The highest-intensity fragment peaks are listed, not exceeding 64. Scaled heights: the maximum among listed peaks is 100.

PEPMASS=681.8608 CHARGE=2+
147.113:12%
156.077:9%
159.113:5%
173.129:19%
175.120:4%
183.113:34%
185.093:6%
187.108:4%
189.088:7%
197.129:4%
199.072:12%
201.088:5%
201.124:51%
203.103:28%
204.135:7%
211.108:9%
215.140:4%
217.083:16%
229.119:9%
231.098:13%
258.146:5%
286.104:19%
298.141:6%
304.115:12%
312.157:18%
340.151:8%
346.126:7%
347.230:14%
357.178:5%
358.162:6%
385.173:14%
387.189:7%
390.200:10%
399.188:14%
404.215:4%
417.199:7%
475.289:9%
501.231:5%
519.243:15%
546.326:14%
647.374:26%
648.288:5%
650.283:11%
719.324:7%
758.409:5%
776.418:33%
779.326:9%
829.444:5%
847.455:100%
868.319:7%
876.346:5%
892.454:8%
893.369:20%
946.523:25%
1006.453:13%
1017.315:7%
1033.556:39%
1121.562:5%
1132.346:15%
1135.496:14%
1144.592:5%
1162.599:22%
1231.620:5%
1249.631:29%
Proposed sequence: ISESVAETAQSIK, 99%
PTMs: none; Theoretical neutral mass: 1361.7038 Da; Mass error: +2.4 ppm; Explained intensity: 70%; From protein: Synapse-associated protein 1 (syap1, Q7ZV98); Observed mass: 1361.707 Da; Order not fixed by the main ion series: S11-I12
Identified fragments:
847.46: y8+
201.12: b2+
1033.56: y10+
183.11: b2-H2O+
776.42: y7+
1249.63: y12+
203.10: int. ET-CO
647.37: y6+
946.52: y9+
1162.60: y11+
286.10: int. SES-H2O
173.13: a2+
312.16: b3-H2O+
217.08: int. SE
347.23: y3+
546.33: y5+
399.19: b4-H2O+
231.10: int. ET
304.12: int. SES
199.07: int. SE-H2O
147.11: y1+
475.29: y4+
189.09: int. SE-CO
387.19: int. ESVA
417.20: b4+
159.11: int. SV-CO
829.44: y8-H2O+
758.41: y7-H2O+
1144.59: y11-H2O+
258.15: int. SVA
201.09: int. AE
1231.62: y12-H2O+
187.11: int. SV
Looks chimeric with: EVELNEMDQEK, 2+, precursor 682.31. Ions: b2+ 229.12, b3+ 358.16, y3+ 404.22, y4+ 519.24, y5+ 650.28, y6+ 779.33, y7+ 893.37, y8+ 1006.45, y9+ 1135.50

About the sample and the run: Organism of origin: Danio rerio. Proteins were digested with trypsin. Ions fragmented via HCD.